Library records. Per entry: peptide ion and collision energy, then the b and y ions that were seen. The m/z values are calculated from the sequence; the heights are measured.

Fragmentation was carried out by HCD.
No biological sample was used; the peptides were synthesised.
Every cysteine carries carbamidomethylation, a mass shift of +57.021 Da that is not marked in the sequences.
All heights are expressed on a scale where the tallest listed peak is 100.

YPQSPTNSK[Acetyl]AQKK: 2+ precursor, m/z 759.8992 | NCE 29
147.113 3 y1
261.123 13 b2
275.208 4 y2
389.182 10 b3
474.303 3 y4
476.214 24 b4
522.296 10 y9(2+)
565.812 8 y10(2+)
629.841 9 y11(2+)
678.367 100 y12(2+)
731.441 3 y6
1043.584 79 y9
1116.532 4 b10
1130.616 40 y10
1244.591 4 b11
1258.675 24 y11

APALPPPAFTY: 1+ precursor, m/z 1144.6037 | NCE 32
169.097 8 b2
240.134 5 b3
353.218 3 b4
450.271 4 b5
547.324 2 b6
598.287 8 y5
695.340 51 y6
792.393 100 y7
862.482 1 b9
905.477 2 y8

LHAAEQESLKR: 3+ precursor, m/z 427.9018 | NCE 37
175.119 80 y1
208.653 5 y3(2+)
251.150 93 b2
252.169 13 y4(2+)
261.637 2 b5(2+)
303.214 41 y2
316.690 2 y5(2+)
322.187 38 b3
380.719 4 y6(2+)
393.224 18 b4
416.298 36 y3
445.241 5 y7(2+)
480.759 7 y8(2+)
503.330 100 y4
516.278 5 y9(2+)
522.267 19 b5
584.807 1 y10(2+)
632.373 63 y5
650.326 5 b6
760.431 34 y6
889.474 21 y7
960.511 11 y8
1031.548 6 y9

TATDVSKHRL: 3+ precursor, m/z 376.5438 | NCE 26
173.092 18 b2
213.135 2 y3(2+)
277.182 1 y4(2+)
288.203 5 y2
320.698 6 y5(2+)
370.232 25 y6(2+)
425.262 25 y3
427.746 18 y7(2+)
478.270 100 y8(2+)
513.788 55 y9(2+)
553.357 10 y4
640.389 32 y5
739.457 10 y6
854.484 6 y7

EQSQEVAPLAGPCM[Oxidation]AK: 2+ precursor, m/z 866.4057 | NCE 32
147.113 4 y1
258.108 27 b2
345.140 27 b3
365.185 3 y3
473.199 5 b4
480.736 3 y9(2+)
602.242 8 b5
622.269 20 y5
679.290 39 y6
701.310 3 b6
750.327 31 y7
772.347 3 b7
863.411 5 y8
960.464 100 y9
1031.501 57 y10
1130.570 16 y11
1259.612 9 y12
1474.703 7 y14

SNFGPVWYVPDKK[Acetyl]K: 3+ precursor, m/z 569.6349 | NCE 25
147.113 2 y1
202.082 36 b2
329.200 7 y5(2+)
349.151 6 b3
378.734 2 y6(2+)
445.313 2 y3
460.266 2 y7(2+)
553.306 13 y8(2+)
602.840 4 y9(2+)
651.366 81 y10(2+)
657.393 26 y5
679.877 82 y11(2+)
753.411 100 y12(2+)
756.461 8 y6
810.433 4 y13(2+)
919.525 10 y7
1105.604 9 y8

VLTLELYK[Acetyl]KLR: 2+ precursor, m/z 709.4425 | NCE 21
175.119 16 y1
213.160 17 b2
288.203 14 y2
314.207 13 b3
416.298 12 y3
552.842 17 y8(2+)
556.334 14 b5
586.404 12 y4
603.366 100 y9(2+)
659.908 19 y10(2+)
669.418 11 b6
749.467 36 y5
832.482 3 b7
862.551 29 y6
991.594 35 y7
1002.587 3 b8
1104.678 10 y8
1205.725 28 y9
1243.766 11 b10

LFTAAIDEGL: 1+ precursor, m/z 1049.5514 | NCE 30
132.102 4 y1
189.123 6 y2
261.160 37 b2
318.166 12 y3
362.207 47 b3
433.193 7 y4
433.245 29 b4
504.282 100 b5
546.277 8 y5
617.366 16 b6
732.393 11 b7

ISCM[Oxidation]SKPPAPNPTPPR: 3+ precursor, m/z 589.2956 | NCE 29
175.119 14 y1
201.123 11 b2
272.172 5 y2
284.166 19 y5(2+)
361.154 4 b3
369.224 26 y3
389.714 47 y7(2+)
470.272 6 y4
494.733 6 b9(2+)
522.285 49 y10(2+)
567.325 100 y5
586.333 12 y11(2+)
600.281 4 b11(2+)
629.849 14 y12(2+)
681.368 16 y6
703.366 30 y13(2+)
723.316 4 b6
778.421 36 y7
783.382 17 y14(2+)
826.898 21 y15(2+)
946.510 11 y9
988.459 23 b9
1043.563 38 y10

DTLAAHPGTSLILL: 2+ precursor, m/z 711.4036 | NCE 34
132.102 11 y1
217.082 10 b2
245.186 69 y2
330.166 7 b3
358.270 1 y3
401.203 7 b4
472.240 8 b5
476.230 3 b10(2+)
532.772 3 b11(2+)
609.299 50 b6
763.373 2 b8
813.508 1 y8
864.421 5 b9
951.453 34 b10
1064.537 100 b11
1092.641 2 y11
1177.621 79 b12
1290.705 6 b13

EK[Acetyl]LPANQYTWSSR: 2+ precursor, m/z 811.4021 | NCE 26
175.119 1 y1
262.151 2 y2
300.155 34 b2
349.183 6 y3
413.239 24 b3
535.262 5 y4
605.286 40 y10(2+)
636.310 7 y5
661.828 16 y11(2+)
799.373 7 y6
927.432 5 y7
1041.475 9 y8
1112.512 5 y9
1209.565 100 y10
1322.649 15 y11